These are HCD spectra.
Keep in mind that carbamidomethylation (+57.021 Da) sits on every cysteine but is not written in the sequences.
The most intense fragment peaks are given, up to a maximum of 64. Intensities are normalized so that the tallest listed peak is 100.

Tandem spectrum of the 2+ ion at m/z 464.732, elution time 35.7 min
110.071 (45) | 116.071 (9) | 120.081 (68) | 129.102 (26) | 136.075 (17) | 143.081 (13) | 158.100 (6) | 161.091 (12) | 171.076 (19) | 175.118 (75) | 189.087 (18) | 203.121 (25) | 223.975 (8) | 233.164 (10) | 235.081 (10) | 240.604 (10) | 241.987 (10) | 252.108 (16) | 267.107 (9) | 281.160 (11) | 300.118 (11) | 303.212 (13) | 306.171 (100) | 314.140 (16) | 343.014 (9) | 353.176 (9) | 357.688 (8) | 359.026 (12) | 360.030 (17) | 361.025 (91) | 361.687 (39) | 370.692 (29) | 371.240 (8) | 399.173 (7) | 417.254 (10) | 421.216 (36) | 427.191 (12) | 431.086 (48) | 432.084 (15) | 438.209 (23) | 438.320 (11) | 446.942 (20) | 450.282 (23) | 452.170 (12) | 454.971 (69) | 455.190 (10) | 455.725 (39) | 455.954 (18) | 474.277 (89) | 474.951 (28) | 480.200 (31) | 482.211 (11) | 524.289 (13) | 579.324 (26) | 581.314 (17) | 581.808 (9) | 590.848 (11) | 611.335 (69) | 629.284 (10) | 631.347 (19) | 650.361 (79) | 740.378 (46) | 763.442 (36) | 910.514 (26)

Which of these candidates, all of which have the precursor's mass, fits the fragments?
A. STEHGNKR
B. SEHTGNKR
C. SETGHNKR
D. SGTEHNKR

The answer is A, STEHGNKR. Matched b and y ions per candidate: 11 for A, 6 for B, 6 for C and 4 for D.

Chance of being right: 99%
Labelled peaks:
110.071	imm. H
161.091	a_2
171.076	b_2-18
175.118	y_1
189.087	b_2
267.107	internal EH
300.118	b_3-18
303.212	y_2
306.171	y_5(2+)
361.687	y_6-18(2+)
370.692	y_6(2+)
417.254	y_3
421.216	y_7(2+)
427.191	a_4
455.190	b_4
455.725	p-18(2+)
474.277	y_4
611.335	y_5
740.378	y_6